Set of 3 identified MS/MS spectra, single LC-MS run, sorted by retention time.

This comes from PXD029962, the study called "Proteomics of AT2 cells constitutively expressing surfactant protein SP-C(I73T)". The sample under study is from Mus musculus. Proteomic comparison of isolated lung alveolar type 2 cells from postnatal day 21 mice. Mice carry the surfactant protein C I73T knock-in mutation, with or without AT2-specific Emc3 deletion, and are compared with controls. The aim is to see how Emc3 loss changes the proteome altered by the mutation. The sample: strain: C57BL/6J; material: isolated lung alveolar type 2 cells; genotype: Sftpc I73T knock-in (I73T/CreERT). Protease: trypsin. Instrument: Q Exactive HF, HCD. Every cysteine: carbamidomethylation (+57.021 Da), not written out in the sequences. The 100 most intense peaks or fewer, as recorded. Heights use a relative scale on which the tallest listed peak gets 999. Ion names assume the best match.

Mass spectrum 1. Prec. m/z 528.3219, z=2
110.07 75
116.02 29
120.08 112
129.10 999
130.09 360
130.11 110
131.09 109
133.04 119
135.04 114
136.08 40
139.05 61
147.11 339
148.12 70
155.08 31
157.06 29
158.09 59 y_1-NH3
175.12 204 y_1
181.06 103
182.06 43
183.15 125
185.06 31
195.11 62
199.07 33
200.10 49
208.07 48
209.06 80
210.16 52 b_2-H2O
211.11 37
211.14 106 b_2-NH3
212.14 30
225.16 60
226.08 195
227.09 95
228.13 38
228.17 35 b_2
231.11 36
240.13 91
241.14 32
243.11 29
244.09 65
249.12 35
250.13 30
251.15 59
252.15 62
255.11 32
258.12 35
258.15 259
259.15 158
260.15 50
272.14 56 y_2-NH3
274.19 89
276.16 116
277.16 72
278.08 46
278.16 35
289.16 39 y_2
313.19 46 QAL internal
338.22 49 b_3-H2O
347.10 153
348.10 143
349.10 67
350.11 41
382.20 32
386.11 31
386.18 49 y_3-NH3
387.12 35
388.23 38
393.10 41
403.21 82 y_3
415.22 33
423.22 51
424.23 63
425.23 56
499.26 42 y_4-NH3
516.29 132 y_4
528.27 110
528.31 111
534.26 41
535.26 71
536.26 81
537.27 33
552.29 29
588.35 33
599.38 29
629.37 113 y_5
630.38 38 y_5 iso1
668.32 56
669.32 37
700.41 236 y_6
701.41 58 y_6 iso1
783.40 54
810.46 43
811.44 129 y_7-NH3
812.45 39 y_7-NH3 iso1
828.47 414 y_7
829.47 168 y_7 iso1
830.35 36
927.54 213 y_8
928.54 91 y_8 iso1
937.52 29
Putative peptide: KVQALLNNR [0.99]

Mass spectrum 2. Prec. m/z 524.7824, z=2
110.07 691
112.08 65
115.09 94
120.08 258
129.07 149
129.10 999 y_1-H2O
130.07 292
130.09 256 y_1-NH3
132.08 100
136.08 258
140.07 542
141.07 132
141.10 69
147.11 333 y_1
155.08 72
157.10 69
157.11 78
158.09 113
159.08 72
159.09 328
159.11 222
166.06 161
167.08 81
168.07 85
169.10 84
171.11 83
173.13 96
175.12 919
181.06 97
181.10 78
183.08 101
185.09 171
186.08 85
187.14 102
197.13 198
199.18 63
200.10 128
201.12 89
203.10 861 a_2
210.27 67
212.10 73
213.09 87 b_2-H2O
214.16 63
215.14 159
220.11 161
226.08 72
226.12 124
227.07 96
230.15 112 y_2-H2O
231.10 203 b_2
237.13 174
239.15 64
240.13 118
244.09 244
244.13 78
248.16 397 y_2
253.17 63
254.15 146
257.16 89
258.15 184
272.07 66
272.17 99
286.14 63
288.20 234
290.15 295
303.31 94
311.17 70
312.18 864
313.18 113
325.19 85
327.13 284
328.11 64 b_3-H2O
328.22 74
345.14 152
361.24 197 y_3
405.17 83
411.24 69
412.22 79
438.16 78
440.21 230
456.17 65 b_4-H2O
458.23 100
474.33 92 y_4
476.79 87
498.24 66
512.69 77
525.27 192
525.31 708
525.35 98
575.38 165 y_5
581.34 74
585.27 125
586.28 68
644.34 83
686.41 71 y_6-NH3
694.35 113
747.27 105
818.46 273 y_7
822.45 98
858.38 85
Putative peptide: TEDQTLITK [0.99]

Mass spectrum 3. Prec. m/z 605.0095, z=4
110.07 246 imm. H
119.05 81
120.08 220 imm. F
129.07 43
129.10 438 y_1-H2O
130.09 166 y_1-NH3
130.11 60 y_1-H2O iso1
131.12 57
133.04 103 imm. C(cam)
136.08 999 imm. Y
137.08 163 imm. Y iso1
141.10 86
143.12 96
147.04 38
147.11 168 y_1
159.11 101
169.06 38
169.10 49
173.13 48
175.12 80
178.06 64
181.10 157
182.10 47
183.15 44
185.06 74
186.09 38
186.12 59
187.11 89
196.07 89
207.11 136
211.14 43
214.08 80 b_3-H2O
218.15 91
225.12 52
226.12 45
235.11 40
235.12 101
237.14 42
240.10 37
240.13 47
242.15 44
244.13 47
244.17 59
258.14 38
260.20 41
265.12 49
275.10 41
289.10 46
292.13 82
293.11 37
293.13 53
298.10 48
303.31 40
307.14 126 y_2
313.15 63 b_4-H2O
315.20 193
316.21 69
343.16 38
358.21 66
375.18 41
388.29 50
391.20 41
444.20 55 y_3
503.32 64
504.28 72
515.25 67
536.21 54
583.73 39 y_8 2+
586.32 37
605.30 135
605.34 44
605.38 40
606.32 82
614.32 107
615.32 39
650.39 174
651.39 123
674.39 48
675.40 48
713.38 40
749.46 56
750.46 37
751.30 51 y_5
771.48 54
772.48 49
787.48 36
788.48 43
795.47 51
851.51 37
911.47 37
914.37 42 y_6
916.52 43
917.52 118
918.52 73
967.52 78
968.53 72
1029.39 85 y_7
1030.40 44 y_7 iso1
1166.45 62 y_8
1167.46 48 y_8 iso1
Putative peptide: GSSVVAYEGQSWHDYCFHCK [0.90]